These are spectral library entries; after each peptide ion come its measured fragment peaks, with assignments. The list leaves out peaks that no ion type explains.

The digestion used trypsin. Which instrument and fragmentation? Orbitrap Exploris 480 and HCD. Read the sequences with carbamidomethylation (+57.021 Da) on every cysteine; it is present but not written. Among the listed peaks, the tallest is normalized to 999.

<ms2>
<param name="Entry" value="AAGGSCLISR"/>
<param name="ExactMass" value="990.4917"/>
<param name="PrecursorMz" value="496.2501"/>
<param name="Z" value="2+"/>
<productMz>115.087 143.081 175.119 262.151 375.236 488.317 648.349 792.405 849.423</productMz>
<y>576 444 395 219 174 162 200 177 999</y>
<assignment>"a2" "b2" "y1" "y2" "y3" "y4" "y5" "y7" "y8"</assignment>
</ms2>
Posterior probability: 90%